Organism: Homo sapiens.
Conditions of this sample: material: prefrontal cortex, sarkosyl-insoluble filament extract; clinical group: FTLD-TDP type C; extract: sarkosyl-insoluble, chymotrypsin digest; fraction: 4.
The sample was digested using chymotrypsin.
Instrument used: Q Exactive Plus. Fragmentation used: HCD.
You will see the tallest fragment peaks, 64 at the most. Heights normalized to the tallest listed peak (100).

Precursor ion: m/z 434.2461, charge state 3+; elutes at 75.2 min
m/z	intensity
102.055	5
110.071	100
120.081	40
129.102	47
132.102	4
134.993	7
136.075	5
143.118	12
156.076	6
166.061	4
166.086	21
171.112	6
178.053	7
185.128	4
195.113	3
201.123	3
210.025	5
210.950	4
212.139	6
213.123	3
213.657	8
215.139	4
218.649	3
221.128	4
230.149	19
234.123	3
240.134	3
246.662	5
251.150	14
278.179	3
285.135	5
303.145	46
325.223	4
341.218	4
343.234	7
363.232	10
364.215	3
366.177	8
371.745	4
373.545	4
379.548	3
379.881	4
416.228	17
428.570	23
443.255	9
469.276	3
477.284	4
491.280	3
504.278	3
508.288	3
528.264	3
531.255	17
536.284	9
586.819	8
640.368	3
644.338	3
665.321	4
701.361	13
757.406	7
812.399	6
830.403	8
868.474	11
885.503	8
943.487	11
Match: KTKIEGLDIHF - 0.99
PTMs: none
Molecular formula: C60H97N15O17
Calculated mass: 1299.7187 Da
Share of listed intensity explained: 67%
Bonds covered: 10 of 10
From protein: Epoxide hydrolase 1 (EPHX1, P07099)
Residues: 117-127
Protein's organism: Homo sapiens
Order not fixed by the main ion series: none
What each peak is: 110.071 H immonium, 303.145 y2, 120.081 F immonium, 428.570 prec-NH3³⁺, 166.086 y1, 230.149 b2, 416.228 y3, 531.255 y4, 251.150 internal IH, 701.361 y6, 943.487 y8, 868.474 b8-NH3, 443.255 b8²⁺, 885.503 b8, 586.819 y10²⁺, 830.403 y7, 366.177 internal DIH, 343.234 internal TKI, 212.139 b2-H2O, 171.112 b3-NH3²⁺, 812.399 y7-H2O, 285.135 y2-H2O, 102.055 E immonium, 325.223 internal TKI-H2O, 341.218 b3-NH3, 491.280 b9-NH3²⁺, 213.123 b2-NH3, 640.368 b6-NH3, 644.338 y5